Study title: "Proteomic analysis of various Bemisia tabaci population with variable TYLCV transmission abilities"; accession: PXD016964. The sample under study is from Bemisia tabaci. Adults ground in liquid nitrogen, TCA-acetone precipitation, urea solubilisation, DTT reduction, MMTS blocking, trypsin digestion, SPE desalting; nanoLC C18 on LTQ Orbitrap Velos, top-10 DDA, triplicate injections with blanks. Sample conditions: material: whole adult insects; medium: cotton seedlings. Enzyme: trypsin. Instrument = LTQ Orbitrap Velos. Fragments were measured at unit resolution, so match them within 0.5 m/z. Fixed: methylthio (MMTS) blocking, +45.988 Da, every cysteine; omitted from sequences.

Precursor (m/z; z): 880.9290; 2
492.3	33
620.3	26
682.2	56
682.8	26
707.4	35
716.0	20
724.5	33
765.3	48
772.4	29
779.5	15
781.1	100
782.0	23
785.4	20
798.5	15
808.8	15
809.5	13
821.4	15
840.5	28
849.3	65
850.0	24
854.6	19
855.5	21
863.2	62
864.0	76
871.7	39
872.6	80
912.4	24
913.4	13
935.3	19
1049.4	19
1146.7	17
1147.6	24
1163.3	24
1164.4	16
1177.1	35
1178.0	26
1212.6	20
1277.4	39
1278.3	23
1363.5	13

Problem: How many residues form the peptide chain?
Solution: Length: 17 residues.

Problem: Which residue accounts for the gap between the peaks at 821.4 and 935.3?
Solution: Subtraction gives 113.9, which matches the residue mass of asparagine (N) (114.0).

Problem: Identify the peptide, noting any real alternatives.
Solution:
- SLLGLNNNNNSGATTDR (0.99)

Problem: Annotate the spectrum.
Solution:
  492.3 y4
  620.3 y6
  707.4 y7
  724.5 y14(2+)
  781.1 y15(2+)
  798.5 a8
  809.5 b8-NH3
  821.4 y8
  871.7 parent-H2O(2+)
  935.3 y9
  1049.4 y10
  1277.4 y12
  1278.3 y12 isotope

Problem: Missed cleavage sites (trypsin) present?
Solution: No, none.

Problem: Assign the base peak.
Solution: m/z 781.1 is assigned as y15(2+), that is, the last 15 residues (LGLNNNNNSGATTDR), charge 2+.

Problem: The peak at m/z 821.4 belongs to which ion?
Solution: Ion: y8. m/z: 821.4. Corresponds to the last 8 residues (NSGATTDR), charge 1+.